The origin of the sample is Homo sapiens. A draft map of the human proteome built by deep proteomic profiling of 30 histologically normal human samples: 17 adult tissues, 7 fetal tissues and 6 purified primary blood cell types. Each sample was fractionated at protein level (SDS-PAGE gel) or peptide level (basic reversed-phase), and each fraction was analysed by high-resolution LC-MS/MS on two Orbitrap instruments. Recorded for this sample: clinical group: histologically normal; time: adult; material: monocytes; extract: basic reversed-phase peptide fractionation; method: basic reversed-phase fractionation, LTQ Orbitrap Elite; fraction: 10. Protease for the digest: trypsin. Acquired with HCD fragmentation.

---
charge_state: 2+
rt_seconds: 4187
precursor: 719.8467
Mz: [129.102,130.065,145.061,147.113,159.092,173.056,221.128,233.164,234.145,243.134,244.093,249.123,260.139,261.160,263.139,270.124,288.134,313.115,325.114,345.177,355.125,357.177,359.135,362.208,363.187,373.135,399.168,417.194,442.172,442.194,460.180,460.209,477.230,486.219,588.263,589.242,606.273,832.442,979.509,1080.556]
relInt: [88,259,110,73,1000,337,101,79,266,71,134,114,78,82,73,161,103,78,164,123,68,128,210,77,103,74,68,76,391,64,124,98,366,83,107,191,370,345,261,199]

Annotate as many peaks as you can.
mz,ion
129.102,y1-H2O
145.061,a1
147.113,y1
159.092,imm(W)
173.056,b1
221.128,TF-CO internal
233.164,FI-CO internal
234.145,y2
243.134,IE internal
244.093,EN internal
249.123,TF internal
260.139,WT-CO internal
261.160,FI internal
270.124,WT-H2O internal
288.134,WT internal
345.177,y3-H2O
355.125,ENE-H2O internal
357.177,IEN internal
359.135,b2
362.208,TFI internal
363.187,y3
373.135,ENE internal
442.172,b3-H2O
460.180,b3
477.230,y4
486.219,IENE internal
588.263,y5-H2O
589.242,b4-H2O
606.273,y5
832.442,y7
979.509,y8
1080.556,y9

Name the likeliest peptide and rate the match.
[Carbamyl]-EWTFIIENESK - 99%

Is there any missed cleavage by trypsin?
None.